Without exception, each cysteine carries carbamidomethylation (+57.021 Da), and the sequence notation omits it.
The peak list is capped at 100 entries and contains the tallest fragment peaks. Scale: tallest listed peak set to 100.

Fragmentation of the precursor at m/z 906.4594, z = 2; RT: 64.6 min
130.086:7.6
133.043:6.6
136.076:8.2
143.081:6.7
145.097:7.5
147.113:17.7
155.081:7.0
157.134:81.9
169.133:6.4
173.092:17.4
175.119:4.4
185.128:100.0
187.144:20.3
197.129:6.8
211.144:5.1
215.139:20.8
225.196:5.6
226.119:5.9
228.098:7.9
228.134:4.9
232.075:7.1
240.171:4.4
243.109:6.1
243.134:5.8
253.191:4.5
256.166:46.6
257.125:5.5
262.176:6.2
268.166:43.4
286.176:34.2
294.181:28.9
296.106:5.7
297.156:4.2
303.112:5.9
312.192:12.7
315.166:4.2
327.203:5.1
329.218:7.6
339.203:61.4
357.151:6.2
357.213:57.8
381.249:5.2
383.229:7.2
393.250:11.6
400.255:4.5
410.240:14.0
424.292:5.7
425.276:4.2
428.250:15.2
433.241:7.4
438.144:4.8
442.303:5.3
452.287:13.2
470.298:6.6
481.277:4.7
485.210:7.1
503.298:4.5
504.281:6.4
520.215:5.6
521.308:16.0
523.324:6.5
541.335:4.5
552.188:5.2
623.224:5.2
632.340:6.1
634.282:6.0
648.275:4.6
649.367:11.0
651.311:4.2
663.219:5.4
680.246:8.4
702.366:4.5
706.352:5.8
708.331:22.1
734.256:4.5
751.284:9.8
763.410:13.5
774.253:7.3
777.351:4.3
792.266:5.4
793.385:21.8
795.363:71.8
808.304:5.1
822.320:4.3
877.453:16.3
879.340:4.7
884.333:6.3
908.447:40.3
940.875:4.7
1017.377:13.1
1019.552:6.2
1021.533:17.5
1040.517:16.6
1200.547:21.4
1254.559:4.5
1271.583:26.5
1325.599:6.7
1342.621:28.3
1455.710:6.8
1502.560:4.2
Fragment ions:
147.113  y1 +K
294.181  y2 +F
393.250  y3 +V
521.308  y4 +Q
649.367  y5 +Q
763.410  y6 +N
877.453  y7 +N
1040.517  y8 +Y
1200.547  y9 +C
1271.583  y10 +A
1342.621  y11 +A
1455.710  y12 +L
185.128  b2 +AI
256.166  b3 +A
357.213  b4 +T
470.298  b5 +L
541.335  b6 +A
130.086  y1-NH3
503.298  y4-H2O
504.281  y4-NH3
632.340  y5-NH3
1254.559  y10-NH3
1325.599  y11-NH3
339.203  b4-H2O
452.287  b5-H2O
523.324  b6-H2O
157.134  a2
329.218  a4
442.303  a5
143.081  internal-AA
145.097  internal-AT-CO
155.081  internal-AT-H2O
173.092  internal-AT
187.144  internal-TL-CO
197.129  internal-TL-H2O
215.139  internal-TL
228.134  internal-QV
232.075  internal-AC
243.109  internal-NQ
257.125  internal-QQ
268.166  internal-IAT-H2O
286.176  internal-IAT
303.112  internal-AAC
357.151  internal-NNQ
438.144  internal-CYN
485.210  internal-NNQQ
520.215  internal-YNNQ
552.188  internal-CYNN
133.043  Imm-C(cam)
136.076  Imm-Y
Peptide call: AIATLAACYNNQQVFK 99%
Mods: only the fixed ones | Molecular formula: C80H126N22O24S | Mass error: +0.4 ppm | Explained intensity: 66% | Source protein: Squalene synthase (FDFT1, P37268) | Protein positions: 296-311 | Protein's organism: Homo sapiens | Precursor neutral mass: 1810.904 Da

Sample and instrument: In terms of species, the sample is from Homo sapiens. Sample conditions: clinical group: histologically normal; time: fetal; material: ovary; extract: SDS-PAGE gel protein fractionation; method: gel fractionation, LTQ Orbitrap Velos; fraction: 15. The experiment used HCD for fragmentation.